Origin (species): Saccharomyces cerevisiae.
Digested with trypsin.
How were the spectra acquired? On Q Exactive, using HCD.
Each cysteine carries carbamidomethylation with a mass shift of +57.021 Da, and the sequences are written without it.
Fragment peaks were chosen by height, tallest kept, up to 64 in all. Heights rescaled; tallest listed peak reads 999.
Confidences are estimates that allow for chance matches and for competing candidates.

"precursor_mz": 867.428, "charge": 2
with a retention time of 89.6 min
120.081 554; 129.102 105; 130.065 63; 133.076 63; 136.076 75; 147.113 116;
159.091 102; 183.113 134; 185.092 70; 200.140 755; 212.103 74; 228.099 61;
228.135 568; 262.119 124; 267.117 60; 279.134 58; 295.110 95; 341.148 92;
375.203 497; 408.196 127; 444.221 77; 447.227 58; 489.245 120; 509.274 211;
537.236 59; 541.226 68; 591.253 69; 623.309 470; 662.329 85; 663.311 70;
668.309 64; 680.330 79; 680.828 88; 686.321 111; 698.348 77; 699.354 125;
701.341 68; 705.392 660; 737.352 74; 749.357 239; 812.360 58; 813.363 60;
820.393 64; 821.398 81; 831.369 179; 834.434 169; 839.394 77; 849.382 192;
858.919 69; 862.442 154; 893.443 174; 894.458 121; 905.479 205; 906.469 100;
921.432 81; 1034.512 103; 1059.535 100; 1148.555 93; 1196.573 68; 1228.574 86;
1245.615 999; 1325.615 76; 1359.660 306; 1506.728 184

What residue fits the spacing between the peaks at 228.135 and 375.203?
The gap amounts to 147.068; the matching residue is phenylalanine (F) at residue mass 147.068.

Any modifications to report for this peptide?
Modifications to report: none.

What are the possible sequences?
NLFNPNEAEPVSQFK - confident, 99%

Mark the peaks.
y11 = 1245.615, a2 = 200.140, y6 = 705.392, b2 = 228.135, immonium F = 120.081, b3 = 375.203, y11++ = 623.309, y12 = 1359.660, y4 = 509.274, y8 = 905.479, y13 = 1506.728, y7 = 834.434, int. FN = 262.119, b4 = 489.245, y1 = 147.113, y1-H2O = 129.102, y9 = 1034.512, y10 = 1148.555, int. PNE = 341.148, y12++ M+1 = 680.828, y11-NH3 = 1228.574, y12++ = 680.330, int. NP = 212.103, parent-NH3++ = 858.919, int. PNEAE = 541.226, b7-NH3 M+1 = 813.363, b7-NH3 = 812.360

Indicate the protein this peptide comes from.
60S ribosome subunit biogenesis protein NOP8 (NOP8, Q08287), residues 351 to 365.

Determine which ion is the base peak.
m/z 1245.615 corresponds to y11, i.e. the last 11 residues (PNEAEPVSQFK), charge 1+.

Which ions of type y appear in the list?
y1, y4, y6, y7, y8, y9, y10, y11, y12 and y13.

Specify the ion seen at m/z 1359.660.
m/z: 1359.660 | Ion: y12 | Description: the last 12 residues (NPNEAEPVSQFK), charge 1+